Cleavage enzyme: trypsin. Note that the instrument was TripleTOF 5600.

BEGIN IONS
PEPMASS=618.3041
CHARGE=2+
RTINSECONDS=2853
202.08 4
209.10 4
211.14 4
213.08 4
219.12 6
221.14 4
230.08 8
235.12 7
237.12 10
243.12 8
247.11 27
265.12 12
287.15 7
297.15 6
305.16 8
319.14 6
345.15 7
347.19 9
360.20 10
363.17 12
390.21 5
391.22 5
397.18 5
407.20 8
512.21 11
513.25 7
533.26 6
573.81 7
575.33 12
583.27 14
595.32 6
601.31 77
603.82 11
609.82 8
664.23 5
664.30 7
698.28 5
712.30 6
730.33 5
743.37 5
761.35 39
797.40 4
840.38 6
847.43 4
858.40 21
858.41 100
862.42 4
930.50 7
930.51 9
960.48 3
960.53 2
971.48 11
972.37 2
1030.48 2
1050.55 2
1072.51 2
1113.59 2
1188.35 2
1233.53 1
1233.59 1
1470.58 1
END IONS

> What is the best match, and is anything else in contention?
YTLPPMADAEK (confident, 99%)

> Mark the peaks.
a2+ (237.12) | b2-H2O+ (247.11) | b2+ (265.12) | y3+ (347.19) | b3-H2O+ (360.20) | y5+ (533.26) | y6+ (664.30) | y7+ (761.35) | y8-H2O+ (840.38) | y8+ (858.40) | y9+ (971.48) | y10+ (1072.51)

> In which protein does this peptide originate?
Heat shock protein beta-1 (hspb1, A8C8V8), residues 175 to 185; it is shared, with other genes numbering 3.

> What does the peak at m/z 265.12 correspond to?
The annotation at m/z 265.12 is b2+, which stands for the first 2 residues (YT), charge 1+.

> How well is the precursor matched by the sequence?
theoretical_mz=618.3025; error=+2.6 ppm.

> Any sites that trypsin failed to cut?
Missed cleavages: none.